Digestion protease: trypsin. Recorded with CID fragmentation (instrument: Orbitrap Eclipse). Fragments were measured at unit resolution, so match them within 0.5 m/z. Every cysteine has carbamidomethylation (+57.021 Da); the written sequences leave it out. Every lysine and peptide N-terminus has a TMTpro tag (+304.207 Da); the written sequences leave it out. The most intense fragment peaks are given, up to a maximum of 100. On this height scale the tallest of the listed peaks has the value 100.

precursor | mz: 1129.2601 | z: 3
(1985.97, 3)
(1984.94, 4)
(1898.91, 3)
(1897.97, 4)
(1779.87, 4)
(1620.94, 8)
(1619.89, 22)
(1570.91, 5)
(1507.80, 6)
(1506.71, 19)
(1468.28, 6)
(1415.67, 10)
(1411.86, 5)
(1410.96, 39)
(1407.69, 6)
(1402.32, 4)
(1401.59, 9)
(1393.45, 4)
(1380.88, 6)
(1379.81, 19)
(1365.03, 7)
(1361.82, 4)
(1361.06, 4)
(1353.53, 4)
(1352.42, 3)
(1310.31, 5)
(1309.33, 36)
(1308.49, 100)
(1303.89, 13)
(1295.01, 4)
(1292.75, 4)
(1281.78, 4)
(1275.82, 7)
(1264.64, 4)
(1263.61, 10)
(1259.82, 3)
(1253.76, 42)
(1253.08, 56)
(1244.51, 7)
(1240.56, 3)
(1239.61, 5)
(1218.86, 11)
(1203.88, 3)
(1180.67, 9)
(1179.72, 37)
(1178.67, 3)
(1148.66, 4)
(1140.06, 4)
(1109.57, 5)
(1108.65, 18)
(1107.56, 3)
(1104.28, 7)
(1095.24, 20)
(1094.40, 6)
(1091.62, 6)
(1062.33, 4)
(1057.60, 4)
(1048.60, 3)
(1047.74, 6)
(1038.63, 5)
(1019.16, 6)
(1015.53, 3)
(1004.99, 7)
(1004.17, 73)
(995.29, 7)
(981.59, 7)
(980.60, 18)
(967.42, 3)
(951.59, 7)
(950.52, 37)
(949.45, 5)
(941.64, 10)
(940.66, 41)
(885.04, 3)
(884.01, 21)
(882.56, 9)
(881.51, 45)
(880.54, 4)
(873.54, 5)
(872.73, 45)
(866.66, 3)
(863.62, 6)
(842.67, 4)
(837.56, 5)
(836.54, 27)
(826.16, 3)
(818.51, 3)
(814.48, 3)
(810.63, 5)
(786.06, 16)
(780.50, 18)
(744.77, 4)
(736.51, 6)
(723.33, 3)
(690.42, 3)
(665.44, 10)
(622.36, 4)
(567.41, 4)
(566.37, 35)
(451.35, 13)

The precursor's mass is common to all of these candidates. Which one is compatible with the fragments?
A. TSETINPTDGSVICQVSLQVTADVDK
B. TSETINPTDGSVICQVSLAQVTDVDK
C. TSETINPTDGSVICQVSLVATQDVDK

Best fit: B
Totals of matched b and y ions: 24 for A, 27 for B and 24 for C.

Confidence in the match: near certain, 99%
Assignments: 451.35 y1, 566.37 y2, 567.41 y2 isotope, 622.36 b3, 665.44 y3, 690.42 y10^2+, 723.33 b4, 780.50 y4, 810.63 b13^2+, 818.51 b5-18, 836.54 b5, 837.56 b5 isotope, 881.51 y5, 882.56 y5 isotope, 884.01 y13^2+, 940.66 y14^2+, 950.52 b6, 951.59 b6 isotope, 980.60 y6, 981.59 y6 isotope, 1004.17 b16^2+, 1062.33 y17^2+, 1091.62 y7-17, 1095.24 b18-18^2+, 1104.28 b18^2+, 1108.65 y7, 1109.57 y7 isotope, 1148.66 b8, 1179.72 y8, 1180.67 y8 isotope, 1218.86 y20^2+, 1253.08 b21^2+, 1263.61 b9, 1264.64 b9 isotope, 1292.75 y9, 1303.89 b22^2+, 1379.81 y10, 1380.88 y10 isotope, 1407.69 b11, 1410.96 b24^2+, 1468.28 b25^2+, 1506.71 b12, 1507.80 b12 isotope, 1619.89 b13, 1620.94 b13 isotope, 1779.87 b14